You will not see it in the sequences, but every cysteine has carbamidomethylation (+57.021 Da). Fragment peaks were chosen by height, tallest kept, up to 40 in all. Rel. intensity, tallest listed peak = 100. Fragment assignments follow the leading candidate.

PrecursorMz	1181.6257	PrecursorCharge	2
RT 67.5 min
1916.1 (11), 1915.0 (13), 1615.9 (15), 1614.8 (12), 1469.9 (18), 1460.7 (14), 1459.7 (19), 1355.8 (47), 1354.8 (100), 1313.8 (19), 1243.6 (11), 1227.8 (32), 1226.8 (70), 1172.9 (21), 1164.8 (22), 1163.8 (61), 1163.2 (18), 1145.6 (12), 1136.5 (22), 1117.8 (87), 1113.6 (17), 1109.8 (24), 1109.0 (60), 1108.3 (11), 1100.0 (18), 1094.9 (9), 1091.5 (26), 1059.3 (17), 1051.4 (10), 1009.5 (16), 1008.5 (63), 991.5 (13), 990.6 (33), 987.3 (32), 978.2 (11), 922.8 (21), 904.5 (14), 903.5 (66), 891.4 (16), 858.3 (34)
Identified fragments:
858.3,y15(2+)
903.5,b7
904.5,b7+i
922.8,y16(2+)
978.2,y17-H2O(2+)
987.3,y17(2+)
1008.5,y9
1009.5,y9+i
1059.3,b18(2+)
1108.3,y19(2+)
1113.6,b9
1136.5,y10
1172.9,p-H2O(2+)
1226.8,b10
1227.8,b10+i
1354.8,b11
1355.8,b11+i
1459.7,y13
1460.7,y13+i
1614.8,b13
1615.9,y14
1915.0,b16
1916.1,b16+i
Suggested sequence: FLEEEVRPLLKPYGNEMAVK
Probability: 99%
Other contenders: none
Modifications: none
Monoisotopic mass: 2361.2403 Da
Matched intensity: 60%
Bond coverage: 12 of 19
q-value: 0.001
Source protein: Adenylosuccinate lyase (Adsl, P54822)
Position in protein: 460-479
Taxon: Mus musculus
Neutral mass: 2361.237 Da
Order not fixed by the main ion series: L2-E3, P8-L9, P12-Y13, G14-E16, M17-A18, V19-K20

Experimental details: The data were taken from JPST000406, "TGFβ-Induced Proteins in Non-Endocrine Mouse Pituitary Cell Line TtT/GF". The biological material was derived from Mus musculus. Recorded for this sample: strain: TtT/GF; material: cultured cells; silac mix: vehicle (light) and SB431542 TGFβ receptor I inhibitor (heavy); fraction: fraction 5. The protein sample was treated with trypsin for digestion. Which instrument? LTQ Orbitrap. The fragment scans are low resolution (about ±0.5 m/z).